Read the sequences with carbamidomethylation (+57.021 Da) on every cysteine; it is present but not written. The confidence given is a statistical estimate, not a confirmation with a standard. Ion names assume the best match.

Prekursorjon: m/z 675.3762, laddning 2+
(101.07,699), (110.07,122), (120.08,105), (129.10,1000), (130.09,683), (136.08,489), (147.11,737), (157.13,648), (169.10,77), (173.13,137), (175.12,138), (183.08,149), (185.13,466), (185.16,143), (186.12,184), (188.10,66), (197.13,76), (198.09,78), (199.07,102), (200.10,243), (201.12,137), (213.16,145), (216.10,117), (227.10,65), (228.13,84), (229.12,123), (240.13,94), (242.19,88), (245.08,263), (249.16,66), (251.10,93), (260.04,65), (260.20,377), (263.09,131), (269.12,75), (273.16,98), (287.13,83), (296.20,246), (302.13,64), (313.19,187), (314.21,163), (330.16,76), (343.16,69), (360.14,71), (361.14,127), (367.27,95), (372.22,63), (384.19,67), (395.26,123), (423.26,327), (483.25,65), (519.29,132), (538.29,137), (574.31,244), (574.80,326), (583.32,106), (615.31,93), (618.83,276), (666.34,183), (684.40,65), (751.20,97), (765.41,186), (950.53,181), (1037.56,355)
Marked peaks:
147.11 → y1+
260.20 → y2+
423.26 → y3+
538.29 → y4+
666.34 → y5+
765.41 → y6+
950.53 → y8+
1037.56 → y9+
519.29 → y9++
583.32 → y10++
618.83 → y11++
185.13 → b2+
313.19 → b3+
684.40 → b7+
129.10 → y1-H2O+
130.09 → y1-NH3+
242.19 → y2-H2O+
574.31 → y10-H2O++
574.80 → y10-NH3++
157.13 → a2+
186.12 → internal GK
188.10 → internal QS-CO
198.09 → internal QS-H2O
200.10 → internal AQ
216.10 → internal QS
228.13 → internal VQ
269.12 → internal AQS-H2O
273.16 → internal SGK
287.13 → internal AQS
343.16 → internal VQD
372.22 → internal SGKV
101.07 → immonium Q
136.08 → immonium Y
Match: IAQSGKVQDYLK [almost certain]
Modified residues: none
Elemental formula: C60H100N16O19
Theoretical neutral mass: 1348.7351 Da
Error: +2.1 ppm
Matched intensity: 72%
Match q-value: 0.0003
Measured neutral mass: 1348.738 Da
Order not shown by the fragments: G5-K6

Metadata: The biological material was derived from Macrostomum lignano. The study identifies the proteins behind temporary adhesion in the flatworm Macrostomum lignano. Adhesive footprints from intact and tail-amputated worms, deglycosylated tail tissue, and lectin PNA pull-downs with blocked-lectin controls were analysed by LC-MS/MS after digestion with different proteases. Recorded for this sample: strain: DV1. The protease used was trypsin. Fragmentation by HCD; spectra measured on Q Exactive.